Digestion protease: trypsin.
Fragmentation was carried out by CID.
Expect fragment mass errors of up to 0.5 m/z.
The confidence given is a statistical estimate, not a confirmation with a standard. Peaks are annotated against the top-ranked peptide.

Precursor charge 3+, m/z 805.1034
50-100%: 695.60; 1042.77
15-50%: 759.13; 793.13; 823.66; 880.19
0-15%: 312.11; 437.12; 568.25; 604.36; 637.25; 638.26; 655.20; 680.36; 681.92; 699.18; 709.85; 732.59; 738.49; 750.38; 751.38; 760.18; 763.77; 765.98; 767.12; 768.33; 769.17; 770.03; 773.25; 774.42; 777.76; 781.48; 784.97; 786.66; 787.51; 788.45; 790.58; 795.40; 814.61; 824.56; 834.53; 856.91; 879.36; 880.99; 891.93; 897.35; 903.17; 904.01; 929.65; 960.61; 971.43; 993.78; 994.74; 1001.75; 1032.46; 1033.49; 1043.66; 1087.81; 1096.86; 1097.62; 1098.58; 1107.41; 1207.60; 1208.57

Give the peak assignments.
- y10+, 1207.60
- y13++ +PLV, 759.13
- y14++ +E, 823.66
- y15++ +L, 880.19
- y16++ +V, 929.65
- y18++ +PE, 1042.77
- b6+, 655.20
- b8+ +LE, 897.35
- b6-H2O+, 637.25
- y18+++ or b13++, 695.60
- y10+ iso1, 1208.57

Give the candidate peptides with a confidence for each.
LSEPEVLEPLVPSILENLEHR (confidence 99%)

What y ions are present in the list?
y10, y13, y14, y15, y16 and y18.